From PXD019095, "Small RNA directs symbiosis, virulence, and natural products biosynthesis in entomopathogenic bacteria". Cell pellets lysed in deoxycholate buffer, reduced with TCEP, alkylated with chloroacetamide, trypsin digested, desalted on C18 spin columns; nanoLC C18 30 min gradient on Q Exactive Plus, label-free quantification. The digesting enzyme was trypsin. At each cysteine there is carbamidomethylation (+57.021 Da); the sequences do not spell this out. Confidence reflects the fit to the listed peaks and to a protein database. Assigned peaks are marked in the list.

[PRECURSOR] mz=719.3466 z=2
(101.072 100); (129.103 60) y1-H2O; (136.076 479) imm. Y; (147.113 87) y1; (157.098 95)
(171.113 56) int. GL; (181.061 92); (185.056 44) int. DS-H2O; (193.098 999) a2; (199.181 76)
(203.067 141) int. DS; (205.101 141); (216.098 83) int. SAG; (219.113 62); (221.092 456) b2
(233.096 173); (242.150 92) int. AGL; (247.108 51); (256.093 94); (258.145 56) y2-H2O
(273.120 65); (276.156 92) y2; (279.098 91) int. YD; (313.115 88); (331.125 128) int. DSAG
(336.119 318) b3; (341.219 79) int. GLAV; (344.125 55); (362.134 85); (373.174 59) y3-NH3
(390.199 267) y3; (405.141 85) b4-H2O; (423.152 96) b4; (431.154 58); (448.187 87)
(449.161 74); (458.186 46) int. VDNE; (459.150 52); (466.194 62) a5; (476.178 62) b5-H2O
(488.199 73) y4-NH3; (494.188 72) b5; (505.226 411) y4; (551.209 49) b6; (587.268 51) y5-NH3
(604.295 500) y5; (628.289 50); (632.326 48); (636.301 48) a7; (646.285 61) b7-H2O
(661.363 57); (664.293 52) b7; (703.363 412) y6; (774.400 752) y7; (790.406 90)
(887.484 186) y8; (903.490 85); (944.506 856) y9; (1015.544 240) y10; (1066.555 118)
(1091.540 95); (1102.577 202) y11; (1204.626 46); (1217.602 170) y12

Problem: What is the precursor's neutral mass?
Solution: Taking the proton mass 1.00728 off the m/z and then multiplying by 2 gives 1436.679 Da.

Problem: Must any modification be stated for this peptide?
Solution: No modification to report.

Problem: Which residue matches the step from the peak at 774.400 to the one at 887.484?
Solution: It works out to 113.084, which fits leucine or isoleucine (L/I) (residue mass 113.084).

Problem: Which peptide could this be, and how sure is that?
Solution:
  GYDSAGLAVVDNEK (secure, 99%)

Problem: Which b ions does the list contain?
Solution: b2, b3, b4, b5, b6 and b7.

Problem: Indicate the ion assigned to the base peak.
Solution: The peak at m/z 193.098 belongs to a2, i.e. the first 2 residues (GY), charge 1+, minus CO.